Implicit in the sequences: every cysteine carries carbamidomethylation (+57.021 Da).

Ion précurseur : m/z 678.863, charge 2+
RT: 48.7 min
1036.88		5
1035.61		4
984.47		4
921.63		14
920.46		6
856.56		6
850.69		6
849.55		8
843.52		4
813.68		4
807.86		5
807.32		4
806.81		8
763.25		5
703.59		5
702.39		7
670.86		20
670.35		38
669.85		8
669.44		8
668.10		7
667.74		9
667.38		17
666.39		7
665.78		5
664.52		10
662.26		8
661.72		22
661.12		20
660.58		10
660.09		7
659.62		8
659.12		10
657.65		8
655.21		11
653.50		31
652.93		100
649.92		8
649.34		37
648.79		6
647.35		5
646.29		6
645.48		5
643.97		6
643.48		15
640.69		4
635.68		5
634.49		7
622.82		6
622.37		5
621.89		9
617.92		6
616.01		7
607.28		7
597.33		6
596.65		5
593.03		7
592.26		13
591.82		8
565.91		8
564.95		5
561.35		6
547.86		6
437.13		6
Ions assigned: 437.13 b4, 591.82 y10++, 655.21 b6, 670.35 precursor-H2O++, 702.39 y6, 849.55 y7, 920.46 y8, 1035.61 y9
Proposed peptide: SSFDAFSQIVKK [probable]
Modified residues: none
Elemental formula: C62H97N15O19
Calculated mass: 1355.7085 Da
Matched intensity: 13%
Bond coverage: 5 of 11
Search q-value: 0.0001

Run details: Organism of origin: Arabidopsis thaliana. The study searches for proteins interacting with ARGONAUTE 1 (AGO1) in Arabidopsis seedlings grown under copper deficiency or copper sufficiency. Twin-Strep-tagged AGO1 complexes from independent transgenic lines were affinity purified and identified by tandem MS, with a TST-GFP line as a control for nonspecific binding. Conditions of this sample: strain: Col-0; material: seedlings; time: 12 days growth; extract: Strep-Tactin affinity purification of TST-AGO1 complexes. Cleaved with trypsin. The measurements used Orbitrap Fusion as the mass spectrometer and CID for fragmentation. Fragments were measured at unit resolution, so match them within 0.5 m/z.